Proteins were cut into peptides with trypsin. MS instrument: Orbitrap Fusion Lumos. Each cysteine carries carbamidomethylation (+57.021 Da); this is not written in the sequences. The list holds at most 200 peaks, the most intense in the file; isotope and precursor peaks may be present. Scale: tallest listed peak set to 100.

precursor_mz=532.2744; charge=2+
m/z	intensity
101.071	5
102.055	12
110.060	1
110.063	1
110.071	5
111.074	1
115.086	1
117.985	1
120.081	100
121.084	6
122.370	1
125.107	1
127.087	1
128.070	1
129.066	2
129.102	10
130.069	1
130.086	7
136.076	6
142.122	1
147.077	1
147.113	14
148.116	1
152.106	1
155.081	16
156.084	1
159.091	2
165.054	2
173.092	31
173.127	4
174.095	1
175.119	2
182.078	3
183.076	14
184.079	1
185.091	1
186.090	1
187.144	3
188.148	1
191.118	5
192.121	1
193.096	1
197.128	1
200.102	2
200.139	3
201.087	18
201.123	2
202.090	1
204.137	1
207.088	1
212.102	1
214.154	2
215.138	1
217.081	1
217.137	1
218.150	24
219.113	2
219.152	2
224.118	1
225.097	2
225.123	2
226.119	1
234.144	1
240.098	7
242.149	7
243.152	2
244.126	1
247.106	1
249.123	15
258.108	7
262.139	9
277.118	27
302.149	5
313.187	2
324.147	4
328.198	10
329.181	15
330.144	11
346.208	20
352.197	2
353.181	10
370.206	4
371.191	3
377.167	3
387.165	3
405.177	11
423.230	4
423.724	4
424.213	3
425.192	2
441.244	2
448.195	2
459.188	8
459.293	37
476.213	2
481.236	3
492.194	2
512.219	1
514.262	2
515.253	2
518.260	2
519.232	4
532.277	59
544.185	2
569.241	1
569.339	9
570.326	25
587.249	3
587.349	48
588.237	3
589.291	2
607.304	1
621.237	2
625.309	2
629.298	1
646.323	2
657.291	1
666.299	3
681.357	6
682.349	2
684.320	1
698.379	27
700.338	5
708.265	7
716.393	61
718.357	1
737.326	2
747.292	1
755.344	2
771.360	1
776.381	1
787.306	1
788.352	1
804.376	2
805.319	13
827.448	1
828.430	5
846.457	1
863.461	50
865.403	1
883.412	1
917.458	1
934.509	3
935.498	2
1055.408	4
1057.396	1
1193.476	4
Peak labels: 101.071 = Q immonium | 102.055 = a1 | 120.081 = F immonium | 121.084 = F immonium M+1 | 129.102 = y1-H2O | 130.086 = y1-NH3 | 147.113 = y1 | 148.116 = y1 M+1 | 173.092 = a2 | 174.095 = a2 M+1 | 183.076 = b2-H2O | 184.079 = b2-H2O M+1 | 191.118 = internal AF-CO | 192.121 = internal AF-CO M+1 | 200.102 = internal QA | 200.139 = y2-H2O | 201.087 = b2 | 201.123 = y2-NH3 | 202.090 = b2 M+1 | 214.154 = internal QL-CO | 218.150 = y2 | 219.113 = internal AF | 219.152 = y2 M+1 | 240.098 = internal EQ-H2O | 242.149 = internal QL | 243.152 = internal QL M+1 | 249.123 = internal FE-CO | 258.108 = internal EQ | 277.118 = internal FE | 313.187 = internal LQA | 328.198 = y3-H2O | 329.181 = y3-NH3 | 330.144 = b3-H2O | 346.208 = y3 | 353.181 = internal EQL-H2O | 370.206 = internal QLQ | 371.191 = internal EQL | 387.165 = internal FEQ-H2O | 405.177 = internal FEQ | 423.230 = y7-H2O++ | 423.724 = y7-NH3++ | 441.244 = internal QLQA | 459.188 = b4-H2O | 459.293 = y4 | 476.213 = internal AFEQ | 518.260 = internal FEQL | 532.277 = prec++ | 570.326 = y5-NH3 | 587.249 = b5-H2O | 587.349 = y5 | 698.379 = y6-H2O | 716.393 = y6 | 863.461 = y7
Peptide candidates: {"EAFEQLQAK": 0.99}
Chemical formula: C47H74N12O16; Monoisotopic mass: 1062.5346 Da; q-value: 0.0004; Order not shown by the fragments: E1-A2